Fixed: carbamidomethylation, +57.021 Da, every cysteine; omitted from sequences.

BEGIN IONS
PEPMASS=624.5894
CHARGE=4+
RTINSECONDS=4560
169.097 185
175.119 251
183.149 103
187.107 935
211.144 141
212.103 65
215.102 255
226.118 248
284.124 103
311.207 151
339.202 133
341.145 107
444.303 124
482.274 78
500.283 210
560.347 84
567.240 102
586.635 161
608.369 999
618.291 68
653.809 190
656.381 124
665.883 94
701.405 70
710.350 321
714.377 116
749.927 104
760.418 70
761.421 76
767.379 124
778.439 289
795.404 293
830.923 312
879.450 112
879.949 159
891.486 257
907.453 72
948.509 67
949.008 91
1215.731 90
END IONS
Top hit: DVTGVKNPEGPADPLIVHPDIRR, 99%
Modifications: none; Chemical formula: C109H179N33O34; Precursor error: -0.3 ppm; Share of listed intensity explained: 69%; Backbone bonds with an ion: 11 of 22; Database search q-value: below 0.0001; Species: Ruegeria pomeroyi; Precursor neutral mass: 2494.328 Da
Peak assignments:
m/z 169.10: internal-PA
m/z 175.12: y1
m/z 183.15: internal-PL-CO
m/z 187.11: a2
m/z 211.14: internal-PL
m/z 212.10: internal-NP
m/z 215.10: b2
m/z 226.12: internal-GPA
m/z 284.12: internal-PEG
m/z 341.15: internal-NPE
m/z 444.30: y3
m/z 482.27: internal-PDIR
m/z 500.28: y13+++
m/z 567.24: internal-PEGPAD
m/z 608.37: y10++
m/z 656.38: y5
m/z 665.88: y11++
m/z 701.41: y12++
m/z 714.38: b7
m/z 749.93: y13++
m/z 778.44: y14++
m/z 891.49: y16++
m/z 948.51: y17++
m/z 949.01: y17++ 13C
m/z 1215.73: y10

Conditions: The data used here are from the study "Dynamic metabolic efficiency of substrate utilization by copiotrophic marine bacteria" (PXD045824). Species in the dataset: Alteromonas macleodii and Ruegeria pomeroyi DSS-3. Recorded for this sample: strain: DSS-3; material: cells; medium: acetate. Digestion: trypsin. MS instrument: Orbitrap Fusion.